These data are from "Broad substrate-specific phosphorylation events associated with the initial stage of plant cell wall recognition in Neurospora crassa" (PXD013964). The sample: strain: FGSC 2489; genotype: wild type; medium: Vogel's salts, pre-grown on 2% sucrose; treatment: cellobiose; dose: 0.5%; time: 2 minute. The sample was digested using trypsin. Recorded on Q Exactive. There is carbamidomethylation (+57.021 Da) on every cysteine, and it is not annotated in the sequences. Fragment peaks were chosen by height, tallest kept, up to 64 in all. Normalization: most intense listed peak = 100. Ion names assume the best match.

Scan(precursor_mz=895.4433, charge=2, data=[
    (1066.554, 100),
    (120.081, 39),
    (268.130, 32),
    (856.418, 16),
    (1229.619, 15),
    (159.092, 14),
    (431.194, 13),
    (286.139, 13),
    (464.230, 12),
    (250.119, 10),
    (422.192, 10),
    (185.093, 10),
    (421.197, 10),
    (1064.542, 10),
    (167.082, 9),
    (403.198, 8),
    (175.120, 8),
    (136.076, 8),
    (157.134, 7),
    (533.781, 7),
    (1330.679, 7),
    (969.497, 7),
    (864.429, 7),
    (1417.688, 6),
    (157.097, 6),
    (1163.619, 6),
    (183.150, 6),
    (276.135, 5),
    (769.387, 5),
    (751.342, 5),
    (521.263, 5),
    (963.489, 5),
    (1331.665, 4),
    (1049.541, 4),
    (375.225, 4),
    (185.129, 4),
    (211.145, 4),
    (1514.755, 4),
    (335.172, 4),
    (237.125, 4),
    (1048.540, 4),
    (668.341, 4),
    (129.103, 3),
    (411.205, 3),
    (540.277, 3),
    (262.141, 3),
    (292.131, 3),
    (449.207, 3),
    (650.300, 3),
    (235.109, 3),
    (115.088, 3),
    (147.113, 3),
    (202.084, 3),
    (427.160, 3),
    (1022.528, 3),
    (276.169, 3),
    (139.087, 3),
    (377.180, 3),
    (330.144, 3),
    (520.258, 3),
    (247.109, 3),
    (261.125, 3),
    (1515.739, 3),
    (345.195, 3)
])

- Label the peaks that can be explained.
  1066.554,y9
120.081,immonium F
268.130,int. PST-H2O
856.418,y7
1229.619,y10
286.139,int. PST
185.093,int. PS
167.082,int. PS-H2O
175.120,y1
136.076,immonium Y
533.781,y9++
1330.679,y11
969.497,y8
1417.688,y12
157.097,int. PS-CO
183.150,int. PI-CO
276.135,b3
769.387,y6
1049.541,y9-NH3
211.145,int. PI
1514.755,y13
1048.540,y9-H2O
668.341,y5
540.277,y4
449.207,int. PSTY
276.169,y2
261.125,int. YP

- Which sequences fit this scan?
  - AGFPSTYPISTQTYTR	0.99